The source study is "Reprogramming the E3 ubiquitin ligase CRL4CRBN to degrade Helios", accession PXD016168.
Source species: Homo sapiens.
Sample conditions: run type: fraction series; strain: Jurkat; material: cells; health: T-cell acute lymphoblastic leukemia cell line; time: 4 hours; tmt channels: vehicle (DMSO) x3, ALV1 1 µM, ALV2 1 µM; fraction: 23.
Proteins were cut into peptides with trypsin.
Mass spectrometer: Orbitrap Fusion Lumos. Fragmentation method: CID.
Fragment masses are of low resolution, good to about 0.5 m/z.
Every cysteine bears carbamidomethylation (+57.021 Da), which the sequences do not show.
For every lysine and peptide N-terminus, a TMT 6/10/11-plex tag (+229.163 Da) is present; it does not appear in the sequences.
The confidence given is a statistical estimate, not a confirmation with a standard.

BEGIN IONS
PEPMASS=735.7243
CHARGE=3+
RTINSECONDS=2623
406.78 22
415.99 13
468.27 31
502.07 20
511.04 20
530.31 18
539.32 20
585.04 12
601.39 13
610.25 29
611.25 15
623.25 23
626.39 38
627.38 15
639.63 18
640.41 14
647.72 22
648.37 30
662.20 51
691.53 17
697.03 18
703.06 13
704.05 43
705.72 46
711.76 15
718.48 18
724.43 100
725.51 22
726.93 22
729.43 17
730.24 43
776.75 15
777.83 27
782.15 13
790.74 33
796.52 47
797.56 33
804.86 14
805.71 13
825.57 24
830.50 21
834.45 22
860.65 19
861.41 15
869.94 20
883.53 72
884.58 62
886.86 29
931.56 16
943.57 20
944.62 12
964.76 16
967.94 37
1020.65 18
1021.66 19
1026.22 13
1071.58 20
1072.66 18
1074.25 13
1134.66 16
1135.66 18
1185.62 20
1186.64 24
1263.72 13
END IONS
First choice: DGQAQTLQNHSGLSAPVPR (confidence 99%)
Calculated mass: 2204.1501 Da; Backbone bonds with an ion: 13 of 18; From protein: Chromodomain-helicase-DNA-binding protein 6 (CHD6, Q8TD26); Location: 1164-1182; Residues whose order the peaks leave open: D1-Q3, G12-L13, P16-V17, P18-R19
Interpreted peaks: 468.27: y4, 511.04: y10++, 530.31: b3, 539.32: y5, 601.39: b4, 626.39: y6, 627.38: y6 isotope, 662.20: b10++, 705.72: b11++, 729.43: b5, 790.74: b13++, 796.52: y8, 830.50: b6, 860.65: b15-H2O++, 869.94: b15++, 883.53: y9, 943.57: b7, 944.62: b7 isotope, 967.94: b17++, 1020.65: y10, 1071.58: b8, 1134.66: y11, 1185.62: b9